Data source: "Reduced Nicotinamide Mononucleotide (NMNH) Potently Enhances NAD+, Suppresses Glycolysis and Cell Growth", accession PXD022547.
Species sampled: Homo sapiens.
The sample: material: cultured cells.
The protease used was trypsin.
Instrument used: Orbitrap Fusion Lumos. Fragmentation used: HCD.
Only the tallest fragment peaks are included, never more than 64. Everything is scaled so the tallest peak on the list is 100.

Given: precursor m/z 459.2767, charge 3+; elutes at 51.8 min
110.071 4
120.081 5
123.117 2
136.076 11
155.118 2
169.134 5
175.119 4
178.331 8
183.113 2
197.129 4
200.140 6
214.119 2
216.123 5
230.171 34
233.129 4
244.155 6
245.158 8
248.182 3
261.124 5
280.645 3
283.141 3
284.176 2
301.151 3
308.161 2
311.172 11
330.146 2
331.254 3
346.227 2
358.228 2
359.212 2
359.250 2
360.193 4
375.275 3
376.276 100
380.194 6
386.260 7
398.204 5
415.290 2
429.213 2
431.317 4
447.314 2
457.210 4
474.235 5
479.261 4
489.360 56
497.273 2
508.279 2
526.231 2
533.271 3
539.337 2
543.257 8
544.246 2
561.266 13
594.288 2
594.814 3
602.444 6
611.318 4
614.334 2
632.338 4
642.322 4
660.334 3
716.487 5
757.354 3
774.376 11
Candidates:
1) YPVNSVNILK(+229.16) | 99%
Modified residues: a TMT 6/10/11-plex tag on K10
Chemical formula: C61[13C]4H107N14[15N]O17
Calculated mass: 1374.8074 Da
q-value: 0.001
From protein: T-complex protein 1 subunit alpha (TCP1, P17987)
Species: Homo sapiens
Neutral mass: 1374.808 Da
Stretches of unproven order: Y1-P2
Ions assigned: 376.276: y1 | 489.360: y2 | 230.171: tag ion | 561.266: b5 | 311.172: internal PVN | 136.076: imm. Y | 774.376: b7 | 543.257: b5-H2O | 602.444: y3 | 169.134: internal PV-CO | 398.204: internal PVNS | 261.124: b2 | 716.487: y4 | 474.235: b4 | 197.129: internal PV | 233.129: a2 | 611.318: internal PVNSVN | 642.322: b6-H2O | 632.338: a6 | 457.210: b4-NH3 | 360.193: b3 | 660.334: b6 | 533.271: a5 | 757.354: b7-NH3 | 301.151: internal VNS | 283.141: internal VNS-H2O | 497.273: internal PVNSV | 359.250: y1-NH3 | 214.119: internal VN